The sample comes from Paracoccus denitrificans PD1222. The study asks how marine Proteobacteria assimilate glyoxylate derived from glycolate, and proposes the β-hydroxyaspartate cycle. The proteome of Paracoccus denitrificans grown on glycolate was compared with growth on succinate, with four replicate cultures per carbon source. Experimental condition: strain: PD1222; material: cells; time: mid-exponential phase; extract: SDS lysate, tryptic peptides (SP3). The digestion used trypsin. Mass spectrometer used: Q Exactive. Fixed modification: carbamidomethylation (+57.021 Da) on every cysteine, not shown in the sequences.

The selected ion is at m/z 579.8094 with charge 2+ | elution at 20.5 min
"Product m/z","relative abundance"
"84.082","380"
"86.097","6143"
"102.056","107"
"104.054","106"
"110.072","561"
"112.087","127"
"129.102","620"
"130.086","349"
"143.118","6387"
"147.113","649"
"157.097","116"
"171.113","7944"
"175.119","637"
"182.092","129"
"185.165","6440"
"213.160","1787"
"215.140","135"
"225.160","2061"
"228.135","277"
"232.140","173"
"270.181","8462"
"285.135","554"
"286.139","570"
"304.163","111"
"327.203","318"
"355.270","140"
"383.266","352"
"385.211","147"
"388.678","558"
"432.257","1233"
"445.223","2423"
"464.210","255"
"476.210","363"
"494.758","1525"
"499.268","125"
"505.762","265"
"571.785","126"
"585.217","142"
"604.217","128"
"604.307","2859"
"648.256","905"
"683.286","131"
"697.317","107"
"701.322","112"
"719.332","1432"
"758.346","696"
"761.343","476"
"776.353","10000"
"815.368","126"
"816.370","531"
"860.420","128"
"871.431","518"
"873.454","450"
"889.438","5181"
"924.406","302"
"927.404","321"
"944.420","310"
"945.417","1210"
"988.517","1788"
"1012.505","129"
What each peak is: 84.082 imm. K-NH3, 86.097 imm. L/I, 102.056 imm. E, 112.087 imm. R-NH3, 129.102 y(1)-H2O, 130.086 y(1)-NH3, 143.118 a(2), 147.113 y(1), 171.113 b(2), 185.165 int IV-CO, 213.160 int IV, 270.181 b(3), 286.139 int IGD, 355.270 a(4), 383.266 b(4), 385.211 int VIGD, 388.678 y(7)++, 432.257 y(3), 445.223 y(8)++, 494.758 y(9)++, 604.307 y(5), 701.322 y(6)-H2O, 719.332 y(6), 758.346 y(7)-H2O, 776.353 y(7), 871.431 y(8)-H2O, 889.438 y(8), 1012.505 b(10)
Best hit: GIVIGDGDREK
Confidence in the match: firm, 99%
Modifications: none
Protein: Uncharacterized protein (Pden_0255, A1AYM5)
Position in protein: 111-121
Species: Paracoccus denitrificans
Order taken from the database: G1-I2, G7-D8, R9-E10